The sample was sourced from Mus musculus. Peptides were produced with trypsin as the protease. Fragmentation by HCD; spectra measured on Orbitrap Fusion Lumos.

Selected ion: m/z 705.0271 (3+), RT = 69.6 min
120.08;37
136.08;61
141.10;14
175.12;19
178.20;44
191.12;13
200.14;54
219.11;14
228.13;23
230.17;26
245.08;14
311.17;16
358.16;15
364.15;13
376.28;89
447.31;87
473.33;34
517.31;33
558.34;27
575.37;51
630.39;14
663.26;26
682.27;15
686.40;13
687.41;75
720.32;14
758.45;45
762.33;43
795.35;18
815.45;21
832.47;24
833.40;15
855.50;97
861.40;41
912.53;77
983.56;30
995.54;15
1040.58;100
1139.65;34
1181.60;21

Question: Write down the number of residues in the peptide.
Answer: It has 16 residues.

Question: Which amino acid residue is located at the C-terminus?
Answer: The residue is lysine (K).

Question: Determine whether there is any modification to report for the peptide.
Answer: Yes; a TMT 6/10/11-plex tag on K16.

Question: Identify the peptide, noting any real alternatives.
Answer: NITFDELVDAYQEQAK(+229.16) [99%]

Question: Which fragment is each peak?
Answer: 120.08: Imm-F, 136.08: Imm-Y, 200.14: a2, 228.13: b2, 230.17: tag ion, 311.17: b3-18, 358.16: int DEL, 364.15: int TFD, 376.28: y1, 447.31: y2, 558.34: y3-17, 575.37: y3, 686.40: y4-18, 720.32: b6, 815.45: y5-17, 832.47: y5, 833.40: b7, 995.54: y6, 1181.60: y8

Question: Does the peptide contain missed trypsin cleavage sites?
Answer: None present.